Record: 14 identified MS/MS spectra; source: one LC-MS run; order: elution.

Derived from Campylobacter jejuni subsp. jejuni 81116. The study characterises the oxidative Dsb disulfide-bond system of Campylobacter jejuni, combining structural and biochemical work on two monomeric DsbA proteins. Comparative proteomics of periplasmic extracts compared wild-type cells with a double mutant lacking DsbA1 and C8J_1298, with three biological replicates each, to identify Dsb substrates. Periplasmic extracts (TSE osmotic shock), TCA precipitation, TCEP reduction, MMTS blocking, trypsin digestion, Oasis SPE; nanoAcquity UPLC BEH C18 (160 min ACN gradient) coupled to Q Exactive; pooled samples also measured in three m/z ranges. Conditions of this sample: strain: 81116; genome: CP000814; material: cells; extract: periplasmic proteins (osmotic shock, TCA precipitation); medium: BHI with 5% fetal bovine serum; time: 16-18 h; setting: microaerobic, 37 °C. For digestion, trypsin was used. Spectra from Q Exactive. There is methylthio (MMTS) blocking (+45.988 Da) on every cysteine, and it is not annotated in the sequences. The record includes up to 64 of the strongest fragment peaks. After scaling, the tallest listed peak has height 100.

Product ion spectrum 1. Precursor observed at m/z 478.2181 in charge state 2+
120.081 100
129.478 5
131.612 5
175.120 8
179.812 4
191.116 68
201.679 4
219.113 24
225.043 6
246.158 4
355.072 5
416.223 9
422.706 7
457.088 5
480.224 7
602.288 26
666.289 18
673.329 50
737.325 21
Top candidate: AFAGESM[Oxidation]AR
Assignment confidence: high, 99%
Modified residues: oxidation on M7
Error: -1.3 ppm
Marked peaks: 120.081 (immonium F) | 191.116 (a2) | 673.329 (y7-CH4SO) | 602.288 (y6-CH4SO) | 219.113 (b2) | 737.325 (y7) | 666.289 (y6) | 416.223 (y4-CH4SO) | 175.120 (y1) | 480.224 (y4) | 246.158 (y2)

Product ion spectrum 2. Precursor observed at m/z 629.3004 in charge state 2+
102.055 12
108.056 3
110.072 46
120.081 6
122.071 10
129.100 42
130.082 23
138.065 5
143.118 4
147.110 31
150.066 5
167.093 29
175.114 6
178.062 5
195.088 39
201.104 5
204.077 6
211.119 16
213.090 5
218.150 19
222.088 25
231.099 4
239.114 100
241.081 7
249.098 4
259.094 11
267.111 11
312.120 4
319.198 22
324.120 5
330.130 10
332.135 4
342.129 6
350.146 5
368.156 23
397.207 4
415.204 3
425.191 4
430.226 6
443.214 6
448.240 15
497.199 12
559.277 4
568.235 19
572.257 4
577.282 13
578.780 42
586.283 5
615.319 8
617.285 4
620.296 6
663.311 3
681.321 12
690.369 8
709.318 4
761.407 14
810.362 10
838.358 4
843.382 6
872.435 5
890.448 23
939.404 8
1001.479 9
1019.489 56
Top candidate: THEEAIEETAK
Assignment confidence: high, 99%
Modified residues: none
Error: -1.8 ppm
Marked peaks: 239.114 (b2) | 1019.489 (y9) | 110.072 (immonium H) | 578.780 (y10++) | 147.110 (y1) | 890.448 (y8) | 368.156 (b3) | 319.198 (y3) | 218.150 (y2) | 568.235 (b5) | 211.119 (a2) | 448.240 (y4) | 761.407 (y7) | 577.282 (y5) | 681.321 (b6) | 497.199 (b4) | 102.055 (immonium E) | 267.111 (internal-HE) | 259.094 (internal-EE) | 330.130 (internal-EEA) | 810.362 (b7) | 1001.479 (y9-H2O) | 939.404 (b8) | 690.369 (y6) | 241.081 (internal-EE-H2O) | 430.226 (y4-H2O) | 620.296 (p-H2O++) | 443.214 (internal-EEAI) | 350.146 (b3-H2O) | 872.435 (y8-H2O) | 312.120 (internal-EEA-H2O) | 231.099 (internal-ET) | 559.277 (y5-H2O) | 249.098 (internal-HE-H2O) | 663.311 (b6-H2O)

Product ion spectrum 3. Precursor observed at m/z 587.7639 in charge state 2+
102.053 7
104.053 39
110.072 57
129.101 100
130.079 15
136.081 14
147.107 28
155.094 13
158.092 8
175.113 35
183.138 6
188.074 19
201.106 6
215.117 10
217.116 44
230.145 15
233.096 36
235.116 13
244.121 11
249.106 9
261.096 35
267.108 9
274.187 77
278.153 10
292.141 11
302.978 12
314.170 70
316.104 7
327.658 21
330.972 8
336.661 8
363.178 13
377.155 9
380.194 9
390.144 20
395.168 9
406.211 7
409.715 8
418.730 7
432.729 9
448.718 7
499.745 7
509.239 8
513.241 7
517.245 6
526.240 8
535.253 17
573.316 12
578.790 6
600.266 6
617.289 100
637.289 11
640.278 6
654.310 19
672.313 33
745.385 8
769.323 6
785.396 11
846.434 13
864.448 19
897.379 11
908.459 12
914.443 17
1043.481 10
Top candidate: MEEIHEQMK
Assignment confidence: high, 99%
Modified residues: none
Error: -2.2 ppm
Marked peaks: 129.101 (y1-H2O) | 110.072 (immonium H) | 104.053 (immonium M) | 233.096 (a2) | 672.313 (y5) | 327.658 (y5-H2O++) | 654.310 (y5-H2O) | 914.443 (y7) | 535.253 (y4) | 785.396 (y6) | 897.379 (b7) | 278.153 (y2) | 1043.481 (y8) | 380.194 (internal-EIH) | 377.155 (internal-HEQ-H2O) | 395.168 (internal-HEQ) | 509.239 (internal-EEIH) | 336.661 (y5++) | 406.211 (y3) | 448.718 (y7-H2O++) | 513.241 (y8-H2O++) | 517.245 (y4-H2O) | 769.323 (b6) | 640.278 (b5)

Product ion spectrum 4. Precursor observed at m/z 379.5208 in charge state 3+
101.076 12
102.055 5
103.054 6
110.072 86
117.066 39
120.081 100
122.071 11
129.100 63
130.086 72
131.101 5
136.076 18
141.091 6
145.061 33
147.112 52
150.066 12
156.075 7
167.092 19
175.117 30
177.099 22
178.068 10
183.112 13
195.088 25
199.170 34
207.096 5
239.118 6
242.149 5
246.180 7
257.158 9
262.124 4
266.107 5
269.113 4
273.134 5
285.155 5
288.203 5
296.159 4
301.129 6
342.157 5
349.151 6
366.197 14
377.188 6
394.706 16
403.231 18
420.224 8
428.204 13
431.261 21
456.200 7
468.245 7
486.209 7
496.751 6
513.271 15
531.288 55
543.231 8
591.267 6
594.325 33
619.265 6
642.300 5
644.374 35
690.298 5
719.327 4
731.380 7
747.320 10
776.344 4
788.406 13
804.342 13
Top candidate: SGGFGHYGAGVK
Assignment confidence: high, 99%
Modified residues: none
Error: -0.4 ppm
Marked peaks: 120.081 (immonium F) | 110.072 (immonium H) | 130.086 (y1-NH3) | 147.112 (y1) | 117.066 (a2) | 594.325 (y6) | 145.061 (b2) | 195.088 (internal-GH) | 431.261 (y5) | 167.092 (internal-GH-CO) | 136.076 (immonium Y) | 394.706 (y8++) | 366.197 (y7++) | 788.406 (y8) | 543.231 (b6) | 731.380 (y7) | 246.180 (y2) | 468.245 (y9++) | 301.129 (internal-HY) | 349.151 (b4) | 496.751 (y10++) | 273.134 (internal-HY-CO) | 285.155 (internal-GAGV) | 342.157 (internal-FGH)

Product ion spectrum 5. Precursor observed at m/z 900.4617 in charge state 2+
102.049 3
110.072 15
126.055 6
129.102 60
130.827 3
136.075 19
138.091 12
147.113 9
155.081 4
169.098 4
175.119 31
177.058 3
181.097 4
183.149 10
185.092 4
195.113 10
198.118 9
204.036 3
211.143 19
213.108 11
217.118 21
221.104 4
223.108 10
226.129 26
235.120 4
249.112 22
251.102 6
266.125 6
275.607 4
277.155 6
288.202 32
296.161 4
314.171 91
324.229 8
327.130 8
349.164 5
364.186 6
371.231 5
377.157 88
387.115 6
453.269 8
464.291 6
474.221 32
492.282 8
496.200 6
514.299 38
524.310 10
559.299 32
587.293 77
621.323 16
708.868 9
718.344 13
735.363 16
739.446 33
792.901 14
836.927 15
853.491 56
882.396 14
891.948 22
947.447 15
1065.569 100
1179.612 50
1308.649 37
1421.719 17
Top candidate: KSYLENPDNPKPELR
Assignment confidence: fairly high, 90%
Modified residues: none
Error: -6.9 ppm
Marked peaks: 1065.569 (y9) | 853.491 (y7) | 1179.612 (y10) | 514.299 (y4) | 1308.649 (y11) | 739.446 (y6) | 474.221 (b8++) | 288.202 (y2) | 175.119 (y1) | 891.948 (p-NH3++) | 136.075 (immonium Y) | 1421.719 (y12) | 621.323 (b5) | 735.363 (b6) | 947.447 (b8) | 792.901 (y13++) | 718.344 (b6-NH3) | 223.108 (internal-SY-CO) | 327.130 (internal-NPD) | 492.282 (b4) | 251.102 (internal-SY) | 364.186 (internal-SYL) | 277.155 (internal-YL)

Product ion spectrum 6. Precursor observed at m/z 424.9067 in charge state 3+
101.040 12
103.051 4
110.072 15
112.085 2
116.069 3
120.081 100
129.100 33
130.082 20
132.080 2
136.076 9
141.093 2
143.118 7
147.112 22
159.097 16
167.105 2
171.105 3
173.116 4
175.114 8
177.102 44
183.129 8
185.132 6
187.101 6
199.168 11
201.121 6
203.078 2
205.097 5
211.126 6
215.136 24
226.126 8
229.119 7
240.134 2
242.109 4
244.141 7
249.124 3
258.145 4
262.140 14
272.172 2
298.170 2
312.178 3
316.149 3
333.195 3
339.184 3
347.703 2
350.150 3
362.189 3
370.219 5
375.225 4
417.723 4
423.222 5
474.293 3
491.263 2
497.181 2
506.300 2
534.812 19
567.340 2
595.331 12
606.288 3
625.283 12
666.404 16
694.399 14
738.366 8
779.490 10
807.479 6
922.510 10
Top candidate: GFGGVRPQVIDK
Assignment confidence: fairly high, 90%
Modified residues: none
Error: -0.3 ppm
Marked peaks: 120.081 (immonium F) | 177.102 (a2) | 147.112 (y1) | 534.812 (y10++) | 262.140 (y2) | 205.097 (b2) | 370.219 (internal-GGVR) | 375.225 (y3) | 474.293 (y4)

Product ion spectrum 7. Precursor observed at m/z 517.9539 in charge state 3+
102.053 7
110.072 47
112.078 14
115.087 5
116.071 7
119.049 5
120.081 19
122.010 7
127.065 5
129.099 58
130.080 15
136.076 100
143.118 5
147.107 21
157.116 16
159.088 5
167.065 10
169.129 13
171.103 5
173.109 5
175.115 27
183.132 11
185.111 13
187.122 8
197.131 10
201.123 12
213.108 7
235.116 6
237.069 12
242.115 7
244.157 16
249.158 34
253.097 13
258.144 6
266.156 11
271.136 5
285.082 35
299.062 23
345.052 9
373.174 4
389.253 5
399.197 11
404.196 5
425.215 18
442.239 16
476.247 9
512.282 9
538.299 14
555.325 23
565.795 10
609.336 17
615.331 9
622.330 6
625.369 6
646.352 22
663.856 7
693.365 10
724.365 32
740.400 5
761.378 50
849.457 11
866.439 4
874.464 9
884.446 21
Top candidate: KAQNLLGSDLIDHK
Assignment confidence: high, 99%
Modified residues: none
Error: -1.1 ppm
Marked peaks: 110.072 (immonium H) | 555.325 (b5) | 884.446 (y8) | 425.215 (b4-NH3) | 442.239 (b4) | 538.299 (b5-NH3) | 399.197 (y3) | 512.282 (y4) | 213.108 (b4-NH3++) | 625.369 (y5) | 740.400 (y6) | 866.439 (y8-H2O)

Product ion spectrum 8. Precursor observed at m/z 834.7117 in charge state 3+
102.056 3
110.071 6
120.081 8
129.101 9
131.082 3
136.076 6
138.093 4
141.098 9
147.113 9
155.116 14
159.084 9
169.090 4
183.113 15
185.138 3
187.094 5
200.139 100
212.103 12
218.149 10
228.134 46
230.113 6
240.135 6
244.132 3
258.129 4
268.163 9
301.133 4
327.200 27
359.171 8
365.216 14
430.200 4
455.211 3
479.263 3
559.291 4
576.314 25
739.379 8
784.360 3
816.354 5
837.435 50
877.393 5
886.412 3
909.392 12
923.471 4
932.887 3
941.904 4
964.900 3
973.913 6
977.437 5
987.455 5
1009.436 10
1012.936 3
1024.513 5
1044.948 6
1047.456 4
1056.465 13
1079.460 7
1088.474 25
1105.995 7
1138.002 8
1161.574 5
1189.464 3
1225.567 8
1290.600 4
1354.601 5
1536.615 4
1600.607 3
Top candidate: NLVSAAEGENYEHTTM[Oxidation]YPNFAK
Assignment confidence: high, 99%
Modified residues: oxidation on M16
Error: -1.5 ppm
Marked peaks: 200.139 (a2) | 228.134 (b2) | 327.200 (b3) | 576.314 (y5) | 1088.474 (y19++) | 183.113 (y3++) | 365.216 (y3) | 1056.465 (y19-CH4SO++) | 909.392 (y15++) | 212.103 (internal-PN) | 1009.436 (y17++) | 218.149 (y2) | 129.101 (y1-H2O) | 147.113 (y1) | 1138.002 (y20++) | 359.171 (internal-PNF) | 1225.567 (y10) | 120.081 (immonium F) | 739.379 (y6) | 1079.460 (y19-H2O++) | 1105.995 (y20-CH4SO++) | 136.076 (immonium Y) | 230.113 (internal-SAA) | 1044.948 (y18++) | 240.135 (y4++) | 973.913 (y16++) | 110.071 (immonium H) | 1161.574 (y10-CH4SO) | 877.393 (y15-CH4SO++) | 1024.513 (y9-CH4SO) | 1354.601 (y11) | 977.437 (y17-CH4SO++) | 987.455 (y8) | 816.354 (y13++) | 559.291 (y5-NH3) | 964.900 (y16-H2O++) | 886.412 (y7) | 784.360 (y13-CH4SO++) | 479.263 (y4) | 102.056 (immonium E)

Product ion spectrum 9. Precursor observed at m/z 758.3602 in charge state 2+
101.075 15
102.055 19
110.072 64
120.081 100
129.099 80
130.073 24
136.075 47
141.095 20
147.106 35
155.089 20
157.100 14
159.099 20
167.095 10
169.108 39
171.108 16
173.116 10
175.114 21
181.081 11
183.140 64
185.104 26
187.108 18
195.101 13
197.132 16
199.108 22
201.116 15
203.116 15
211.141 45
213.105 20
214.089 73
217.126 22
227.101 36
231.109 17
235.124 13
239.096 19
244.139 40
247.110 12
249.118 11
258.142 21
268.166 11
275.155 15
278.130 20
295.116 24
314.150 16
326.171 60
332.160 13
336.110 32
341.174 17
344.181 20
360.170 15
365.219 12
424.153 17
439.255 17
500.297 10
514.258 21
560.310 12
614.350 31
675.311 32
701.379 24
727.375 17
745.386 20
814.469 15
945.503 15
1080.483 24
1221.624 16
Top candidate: FM[Oxidation]EFMLSPEIQK
Assignment confidence: high, 99%
Modified residues: oxidation on M2
Error: -6.0 ppm
Marked peaks: 120.081 (immonium F) | 614.350 (y5) | 295.116 (b2) | 701.379 (y6) | 258.142 (y2-NH3) | 102.055 (immonium E) | 424.153 (b3) | 1221.624 (y10) | 945.503 (y8) | 814.469 (y7)

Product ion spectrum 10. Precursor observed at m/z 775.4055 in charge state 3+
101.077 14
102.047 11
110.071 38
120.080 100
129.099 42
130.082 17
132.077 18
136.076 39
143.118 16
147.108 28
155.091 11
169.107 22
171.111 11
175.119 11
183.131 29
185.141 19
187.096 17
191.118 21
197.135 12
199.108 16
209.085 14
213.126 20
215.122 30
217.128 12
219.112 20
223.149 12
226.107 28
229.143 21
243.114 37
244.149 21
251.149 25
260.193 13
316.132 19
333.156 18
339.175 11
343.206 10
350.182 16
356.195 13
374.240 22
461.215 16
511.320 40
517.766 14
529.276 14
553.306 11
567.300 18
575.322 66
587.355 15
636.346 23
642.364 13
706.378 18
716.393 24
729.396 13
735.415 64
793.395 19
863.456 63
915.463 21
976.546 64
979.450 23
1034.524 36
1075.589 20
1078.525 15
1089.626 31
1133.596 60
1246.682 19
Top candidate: GITNLHVPSDVIVDASMPAM[Oxidation]LK
Assignment confidence: fairly high, 90%
Modified residues: oxidation on M20
Error: +1.3 ppm
Marked peaks: 575.322 (y5) | 735.415 (b7) | 1133.596 (b11) | 511.320 (y5-CH4SO) | 110.071 (immonium H) | 1034.524 (b10) | 636.346 (b6) | 979.450 (y9) | 915.463 (b18-NH3++) | 1246.682 (b12) | 316.132 (internal-SMP) | 793.395 (y7) | 567.300 (b11++) | 143.118 (a2) | 1078.525 (y10) | 517.766 (b10++) | 729.396 (y7-CH4SO) | 260.193 (y2) | 642.364 (y6-CH4SO) | 171.111 (b2)

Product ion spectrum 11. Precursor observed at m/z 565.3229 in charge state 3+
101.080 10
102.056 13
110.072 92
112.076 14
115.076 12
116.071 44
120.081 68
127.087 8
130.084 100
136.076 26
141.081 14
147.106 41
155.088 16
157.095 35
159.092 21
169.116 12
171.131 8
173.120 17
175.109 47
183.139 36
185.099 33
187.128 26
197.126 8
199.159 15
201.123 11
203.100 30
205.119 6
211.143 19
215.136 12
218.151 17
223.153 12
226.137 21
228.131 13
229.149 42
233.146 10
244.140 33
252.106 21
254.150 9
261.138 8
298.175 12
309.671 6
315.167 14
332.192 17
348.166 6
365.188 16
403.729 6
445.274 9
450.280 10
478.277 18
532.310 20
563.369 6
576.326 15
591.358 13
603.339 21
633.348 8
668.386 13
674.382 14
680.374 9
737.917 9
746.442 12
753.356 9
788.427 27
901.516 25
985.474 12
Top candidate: TTLLNHLLNAASLNAK
Assignment confidence: high, 99%
Modified residues: none
Error: -3.2 ppm
Marked peaks: 130.084 (y1-NH3) | 110.072 (immonium H) | 175.109 (a2) | 203.100 (b2) | 788.427 (y8) | 901.516 (y9) | 603.339 (y6) | 532.310 (y5) | 478.277 (internal-LLNH) | 332.192 (y3) | 218.151 (y2) | 576.326 (y11++) | 674.382 (y7) | 315.167 (y3-NH3) | 298.175 (b3-H2O) | 746.442 (y14++) | 201.123 (y2-NH3) | 445.274 (y4) | 680.374 (b6) | 737.917 (y14-NH3++) | 633.348 (y12++)

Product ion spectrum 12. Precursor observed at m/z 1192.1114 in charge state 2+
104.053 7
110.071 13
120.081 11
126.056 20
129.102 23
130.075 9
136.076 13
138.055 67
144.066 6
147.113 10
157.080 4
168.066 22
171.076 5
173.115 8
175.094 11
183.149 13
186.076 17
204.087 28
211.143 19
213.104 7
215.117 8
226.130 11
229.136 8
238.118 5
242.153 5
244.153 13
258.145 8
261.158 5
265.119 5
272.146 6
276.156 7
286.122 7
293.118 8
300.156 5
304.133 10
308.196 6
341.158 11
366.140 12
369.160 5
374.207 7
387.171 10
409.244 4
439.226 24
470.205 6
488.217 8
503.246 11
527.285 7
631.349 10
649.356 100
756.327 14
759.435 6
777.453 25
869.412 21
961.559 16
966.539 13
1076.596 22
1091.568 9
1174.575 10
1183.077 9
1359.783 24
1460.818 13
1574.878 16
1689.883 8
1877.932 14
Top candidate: MATTTSTDNTGLLDALKPLYEK
Assignment confidence: high, 99%
Modified residues: none
Error: +3.9 ppm
Marked peaks: 649.356 (y5) | 777.453 (y6) | 1359.783 (y12) | 439.226 (y3) | 129.102 (y1-H2O) | 1076.596 (y9) | 211.143 (internal-PL) | 1574.878 (y14) | 961.559 (y8) | 183.149 (internal-PL-CO) | 136.076 (immonium Y) | 1460.818 (y13) | 387.171 (b4-H2O) | 631.349 (y5-H2O) | 147.113 (y1) | 304.133 (b3) | 488.217 (b5-H2O) | 258.145 (y2-H2O) | 1689.883 (y15) | 104.053 (immonium M) | 286.122 (b3-H2O) | 276.156 (y2) | 374.207 (internal-PLY) | 759.435 (y6-H2O) | 300.156 (internal-LDA)

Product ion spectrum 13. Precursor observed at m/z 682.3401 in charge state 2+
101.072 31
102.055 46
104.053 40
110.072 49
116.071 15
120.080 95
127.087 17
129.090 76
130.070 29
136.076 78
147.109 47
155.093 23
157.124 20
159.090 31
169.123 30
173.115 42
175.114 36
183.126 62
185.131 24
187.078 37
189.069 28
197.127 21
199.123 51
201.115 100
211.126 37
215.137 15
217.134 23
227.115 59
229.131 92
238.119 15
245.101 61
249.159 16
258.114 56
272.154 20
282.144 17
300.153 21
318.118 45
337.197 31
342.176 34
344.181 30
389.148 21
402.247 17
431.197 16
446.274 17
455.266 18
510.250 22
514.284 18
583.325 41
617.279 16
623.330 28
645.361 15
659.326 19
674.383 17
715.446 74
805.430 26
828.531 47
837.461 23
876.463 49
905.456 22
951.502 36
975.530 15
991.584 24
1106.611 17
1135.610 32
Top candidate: MGEAVAMLDWIK
Assignment confidence: fairly high, 90%
Modified residues: none
Error: -1.4 ppm
Marked peaks: 876.463 (y7) | 102.055 (immonium E) | 104.053 (immonium M) | 159.090 (immonium W) | 189.069 (b2) | 805.430 (y6) | 389.148 (b4) | 446.274 (y3) | 674.383 (y5) | 975.530 (y8)

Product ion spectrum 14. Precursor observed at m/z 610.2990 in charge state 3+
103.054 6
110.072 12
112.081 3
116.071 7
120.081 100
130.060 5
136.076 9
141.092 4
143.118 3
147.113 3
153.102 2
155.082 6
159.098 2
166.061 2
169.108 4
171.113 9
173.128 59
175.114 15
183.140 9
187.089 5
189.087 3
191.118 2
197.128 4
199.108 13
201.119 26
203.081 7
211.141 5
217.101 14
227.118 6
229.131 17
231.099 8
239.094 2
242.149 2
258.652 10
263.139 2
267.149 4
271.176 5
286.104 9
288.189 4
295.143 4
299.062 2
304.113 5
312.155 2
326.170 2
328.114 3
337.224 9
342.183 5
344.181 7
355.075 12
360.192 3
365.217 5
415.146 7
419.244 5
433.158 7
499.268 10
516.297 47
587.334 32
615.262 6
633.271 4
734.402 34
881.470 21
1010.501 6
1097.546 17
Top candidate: SISDTEVSEFFAPMLR
Assignment confidence: high, 99%
Modified residues: none
Error: +2.1 ppm
Marked peaks: 120.081 (immonium F) | 173.128 (a2) | 516.297 (y4) | 734.402 (y6) | 587.334 (y5) | 881.470 (y7) | 1097.546 (y9) | 258.652 (y4++) | 499.268 (y4-NH3) | 286.104 (internal-SDT-H2O) | 231.099 (internal-TE) | 433.158 (internal-SDTE) | 615.262 (b6-H2O) | 304.113 (internal-SDT) | 419.244 (y3) | 342.183 (internal-PML) | 271.176 (y2-NH3) | 267.149 (internal-FF-CO) | 633.271 (b6) | 295.143 (internal-FF)